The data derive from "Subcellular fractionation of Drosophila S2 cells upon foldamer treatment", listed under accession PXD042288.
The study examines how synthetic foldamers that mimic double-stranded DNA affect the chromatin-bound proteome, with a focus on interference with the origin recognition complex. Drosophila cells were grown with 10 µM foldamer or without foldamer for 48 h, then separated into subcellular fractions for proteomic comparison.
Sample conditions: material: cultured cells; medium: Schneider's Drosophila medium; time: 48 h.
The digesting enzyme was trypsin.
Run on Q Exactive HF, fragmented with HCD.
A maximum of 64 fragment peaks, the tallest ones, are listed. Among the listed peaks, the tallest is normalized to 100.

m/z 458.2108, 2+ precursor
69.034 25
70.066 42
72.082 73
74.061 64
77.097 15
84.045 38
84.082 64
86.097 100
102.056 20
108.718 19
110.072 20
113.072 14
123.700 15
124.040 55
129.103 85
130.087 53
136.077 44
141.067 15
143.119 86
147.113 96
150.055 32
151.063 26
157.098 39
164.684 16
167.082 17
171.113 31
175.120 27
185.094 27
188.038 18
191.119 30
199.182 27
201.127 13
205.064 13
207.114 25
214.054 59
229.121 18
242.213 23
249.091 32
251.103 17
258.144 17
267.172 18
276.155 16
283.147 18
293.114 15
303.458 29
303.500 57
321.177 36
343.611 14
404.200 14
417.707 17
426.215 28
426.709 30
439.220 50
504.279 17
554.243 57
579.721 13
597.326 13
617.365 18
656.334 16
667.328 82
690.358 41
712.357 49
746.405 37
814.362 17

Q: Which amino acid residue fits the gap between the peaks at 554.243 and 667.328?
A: Taking the difference yields 113.085, in agreement with leucine or isoleucine (L/I), residue mass 113.084.

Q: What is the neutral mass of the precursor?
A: 914.407 Da, from (m/z − 1.00728) × 2.

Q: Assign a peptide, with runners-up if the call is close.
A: TM(ox)LDYEK
Estimated probability: 99%

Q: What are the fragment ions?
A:
147.113 → y1+
276.155 → y2+
439.220 → y3+
554.243 → y4+
667.328 → y5+
814.362 → y6+
249.091 → b2+
129.103 → y1-H2O+
130.087 → y1-NH3+
258.144 → y2-H2O+
185.094 → b2-CH4SO+
74.061 → a1+
84.045 → Imm-E-H2O
84.082 → Imm-K-NH3
86.097 → Imm-L/I
102.056 → Imm-E
136.077 → Imm-Y

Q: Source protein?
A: FI03861p (CG30392-RA, C4IXZ9), residues 103 to 109; it is shared, with other genes numbering 2.

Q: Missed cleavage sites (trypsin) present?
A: It has none.